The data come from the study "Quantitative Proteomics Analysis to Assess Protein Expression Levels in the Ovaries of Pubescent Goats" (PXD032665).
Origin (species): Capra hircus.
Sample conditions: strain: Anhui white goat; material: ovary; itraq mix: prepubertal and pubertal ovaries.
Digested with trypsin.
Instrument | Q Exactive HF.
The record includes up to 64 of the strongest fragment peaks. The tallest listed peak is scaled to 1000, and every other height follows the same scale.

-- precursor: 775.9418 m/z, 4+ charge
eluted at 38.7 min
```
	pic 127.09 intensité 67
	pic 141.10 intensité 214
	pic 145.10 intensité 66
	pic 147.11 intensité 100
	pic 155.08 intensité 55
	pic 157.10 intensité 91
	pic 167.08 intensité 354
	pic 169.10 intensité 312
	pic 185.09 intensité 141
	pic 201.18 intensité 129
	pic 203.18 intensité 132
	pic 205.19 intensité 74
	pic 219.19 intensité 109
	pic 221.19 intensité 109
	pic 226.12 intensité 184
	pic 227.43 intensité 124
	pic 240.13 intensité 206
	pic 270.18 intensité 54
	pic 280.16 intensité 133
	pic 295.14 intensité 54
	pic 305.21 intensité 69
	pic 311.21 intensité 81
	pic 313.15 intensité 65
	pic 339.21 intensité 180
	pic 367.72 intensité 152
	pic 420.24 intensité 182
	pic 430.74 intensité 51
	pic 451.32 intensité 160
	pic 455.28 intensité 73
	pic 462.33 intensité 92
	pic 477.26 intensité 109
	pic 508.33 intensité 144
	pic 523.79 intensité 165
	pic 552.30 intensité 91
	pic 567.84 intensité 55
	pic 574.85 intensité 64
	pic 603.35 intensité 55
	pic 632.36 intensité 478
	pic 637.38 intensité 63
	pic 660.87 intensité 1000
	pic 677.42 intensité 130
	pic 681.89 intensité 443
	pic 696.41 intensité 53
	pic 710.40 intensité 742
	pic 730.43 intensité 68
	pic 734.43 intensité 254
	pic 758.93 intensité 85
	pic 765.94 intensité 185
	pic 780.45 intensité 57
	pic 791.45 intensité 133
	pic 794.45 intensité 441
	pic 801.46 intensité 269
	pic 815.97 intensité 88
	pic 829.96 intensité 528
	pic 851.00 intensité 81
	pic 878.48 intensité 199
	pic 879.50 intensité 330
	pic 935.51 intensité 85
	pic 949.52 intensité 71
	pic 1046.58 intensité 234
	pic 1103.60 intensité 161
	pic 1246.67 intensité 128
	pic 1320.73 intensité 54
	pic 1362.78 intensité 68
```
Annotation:
* 451.32 = y1
* 677.42 = y3
* 339.21 = y3++
* 734.43 = y4
* 367.72 = y4++
* 878.48 = y6
* 949.52 = y7
* 1046.58 = y8
* 523.79 = y8++
* 1246.67 = y10
* 477.26 = b1
* 455.28 = b2++
* 567.84 = b4++
* 603.35 = b5++
* 1320.73 = b6
* 660.87 = b6++
* 710.40 = b7++
* 758.93 = b8++
* 794.45 = b9++
* 829.96 = b10++
* 879.50 = b11++
* 430.74 = y6-H2O++
* 1103.60 = b16-NH3++
* 127.09 = int. GP-CO
* 155.08 = int. GP
* 157.10 = int. PS-CO
* 167.08 = int. PS-H2O
* 169.10 = int. PA
* 185.09 = int. PS
* 226.12 = int. PQ
* 240.13 = int. PAA
Match: (itraq8)-D(cam)K(itraq8)PQADVPAAVPSLPAGSGPEK(itraq8) - 85%
Modified residues: an iTRAQ 8-plex tag on the N-terminus, carbamidomethylation on D1, an iTRAQ 8-plex tag on K2 and an iTRAQ 8-plex tag on K22; Calculated mass: 3099.7332 Da; Precursor error: +1.6 ppm; Matched intensity: 62%; Cleavages seen: 17 of 21; Organism: Capra hircus; Order taken from the database: P3-Q4, S13-L14, G17-S18, P20-E21